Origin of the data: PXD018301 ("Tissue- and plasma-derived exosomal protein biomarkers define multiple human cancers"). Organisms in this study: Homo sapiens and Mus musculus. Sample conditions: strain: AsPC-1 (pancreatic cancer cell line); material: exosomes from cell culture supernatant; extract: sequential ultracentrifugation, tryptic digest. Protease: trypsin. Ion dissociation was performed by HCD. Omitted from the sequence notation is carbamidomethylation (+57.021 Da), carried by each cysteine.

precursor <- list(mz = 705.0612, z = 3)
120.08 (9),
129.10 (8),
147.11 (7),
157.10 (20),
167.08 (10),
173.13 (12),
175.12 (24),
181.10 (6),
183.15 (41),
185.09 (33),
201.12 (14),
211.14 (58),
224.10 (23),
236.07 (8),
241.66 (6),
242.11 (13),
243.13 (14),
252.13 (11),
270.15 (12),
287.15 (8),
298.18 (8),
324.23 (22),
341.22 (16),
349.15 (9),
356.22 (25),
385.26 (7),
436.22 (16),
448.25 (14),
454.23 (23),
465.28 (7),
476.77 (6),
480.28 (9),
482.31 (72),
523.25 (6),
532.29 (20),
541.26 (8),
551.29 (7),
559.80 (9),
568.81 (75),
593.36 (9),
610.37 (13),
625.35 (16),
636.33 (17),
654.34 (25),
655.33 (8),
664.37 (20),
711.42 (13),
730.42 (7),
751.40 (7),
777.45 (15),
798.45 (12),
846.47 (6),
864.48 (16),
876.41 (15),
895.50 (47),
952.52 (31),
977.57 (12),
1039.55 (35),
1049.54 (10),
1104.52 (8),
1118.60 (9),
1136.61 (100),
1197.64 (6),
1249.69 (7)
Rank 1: LSPSPTAPILPSGPSTQPPLR - 0.99
Elemental formula: C95H157N25O29 | Calculated mass: 2112.1579 Da | Precursor mass error: +1.8 ppm | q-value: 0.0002 | Neutral mass: 2112.162 Da | Stretches of unproven order: L1-S2, S4-A7, P19-L20
Fragment assignments: 175.12 = y1; 385.26 = y3; 482.31 = y4; 241.66 = y4++; 610.37 = y5; 711.42 = y6; 798.45 = y7; 895.50 = y8; 448.25 = y8++; 952.52 = y9; 476.77 = y9++; 1039.55 = y10; 1136.61 = y11; 568.81 = y11++; 1249.69 = y12; 625.35 = y12++; 730.42 = y14++; 201.12 = b2; 298.18 = b3; 654.34 = b7; 751.40 = b8; 864.48 = b9; 977.57 = b10; 465.28 = y4-NH3; 1118.60 = y11-H2O; 559.80 = y11-H2O++; 636.33 = b7-H2O; 846.47 = b9-H2O; 173.13 = a2; 157.10 = int(SP-CO); 167.08 = int(SP-H2O); 183.15 = int(PI-CO); 185.09 = int(SP); 211.14 = int(PI); 224.10 = int(PSG-H2O); 242.11 = int(PSG); 252.13 = int(PTA-H2O); 270.15 = int(PTA); 324.23 = int(PIL); 454.23 = int(PSPTA); 480.28 = int(PTAPI); 551.29 = int(PSPTAP); 593.36 = int(PTAPIL)